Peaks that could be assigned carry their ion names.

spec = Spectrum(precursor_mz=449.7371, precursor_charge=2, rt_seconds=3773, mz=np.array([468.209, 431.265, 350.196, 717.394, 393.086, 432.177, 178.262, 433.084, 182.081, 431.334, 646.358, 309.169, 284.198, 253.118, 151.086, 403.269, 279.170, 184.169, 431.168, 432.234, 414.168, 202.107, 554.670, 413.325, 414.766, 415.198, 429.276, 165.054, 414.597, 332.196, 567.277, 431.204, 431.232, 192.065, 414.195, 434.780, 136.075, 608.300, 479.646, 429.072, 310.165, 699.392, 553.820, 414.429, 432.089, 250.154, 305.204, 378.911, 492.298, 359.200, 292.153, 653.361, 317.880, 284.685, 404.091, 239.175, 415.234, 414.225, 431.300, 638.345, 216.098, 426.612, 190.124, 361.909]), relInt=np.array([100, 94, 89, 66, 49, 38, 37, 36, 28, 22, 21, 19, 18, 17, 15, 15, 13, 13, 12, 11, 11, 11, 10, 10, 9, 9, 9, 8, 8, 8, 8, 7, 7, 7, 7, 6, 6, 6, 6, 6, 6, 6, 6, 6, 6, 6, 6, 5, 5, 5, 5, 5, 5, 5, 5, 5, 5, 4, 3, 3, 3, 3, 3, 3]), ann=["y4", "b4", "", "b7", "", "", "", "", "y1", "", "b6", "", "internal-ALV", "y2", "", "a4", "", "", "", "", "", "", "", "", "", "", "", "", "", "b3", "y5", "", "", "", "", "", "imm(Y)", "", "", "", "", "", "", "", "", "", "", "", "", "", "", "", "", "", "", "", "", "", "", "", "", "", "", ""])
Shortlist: {"FALVSQAY": "98%"}
Mods: none; Formula: C43H63N9O12; Theoretical neutral mass: 897.4596 Da; Precursor error: +0.0 ppm; Matched intensity: 39%; Bond coverage: 4 of 7; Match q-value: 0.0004; Neutral mass: 897.460 Da; Order taken from the database: F1-L3, S5-Q6

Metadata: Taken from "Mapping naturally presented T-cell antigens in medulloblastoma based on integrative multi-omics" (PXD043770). The sample derives from Homo sapiens. Sample details: material: brain tumor tissue; clinical group: medulloblastoma; extract: HLA class I immunoprecipitation (W6/32). Prep note: protease digestion skipped. Data were collected with CID fragmentation on Orbitrap Fusion Lumos.